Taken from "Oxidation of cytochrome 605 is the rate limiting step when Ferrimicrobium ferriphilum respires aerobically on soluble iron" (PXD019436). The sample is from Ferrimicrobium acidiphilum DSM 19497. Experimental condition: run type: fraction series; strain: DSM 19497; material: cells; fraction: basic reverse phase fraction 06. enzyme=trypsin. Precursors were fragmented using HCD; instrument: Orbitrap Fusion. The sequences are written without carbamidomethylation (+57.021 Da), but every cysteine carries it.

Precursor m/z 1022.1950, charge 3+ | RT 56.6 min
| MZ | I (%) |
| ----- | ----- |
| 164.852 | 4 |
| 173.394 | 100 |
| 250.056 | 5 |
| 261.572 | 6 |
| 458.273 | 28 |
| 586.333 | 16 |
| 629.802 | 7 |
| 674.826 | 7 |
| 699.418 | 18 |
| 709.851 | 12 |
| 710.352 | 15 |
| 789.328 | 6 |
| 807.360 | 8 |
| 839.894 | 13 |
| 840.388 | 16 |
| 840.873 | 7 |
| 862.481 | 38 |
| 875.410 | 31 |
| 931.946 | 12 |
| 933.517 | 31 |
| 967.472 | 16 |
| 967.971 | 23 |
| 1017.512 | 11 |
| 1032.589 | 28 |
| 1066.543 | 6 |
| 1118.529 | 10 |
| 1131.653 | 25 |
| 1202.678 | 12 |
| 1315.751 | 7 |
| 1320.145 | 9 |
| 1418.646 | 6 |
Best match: FLSEDQSPTLSAAAMEALAVVAYLQPVSR (strong)
Elemental formula: C136H218N34O44S
Theoretical neutral mass: 3063.5587 Da
Precursor mass error: +1.5 ppm
Share of listed intensity explained: 40%
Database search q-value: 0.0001
Organism: Ferrimicrobium acidiphilum
Precursor neutral mass: 3063.563 Da
Residues whose order the peaks leave open: F1-S7, P8-L10, S11-L18, P26-R29
Annotated peaks: y4+ (458.273); y5+ +Q (586.333); y6+ +L (699.418); y7+ +Y (862.481); y8+ +A (933.517); y9+ +V (1032.589); y10+ +V (1131.653); y11+ +A (1202.678); b7+ (807.360); b10+ +PTL (1118.529)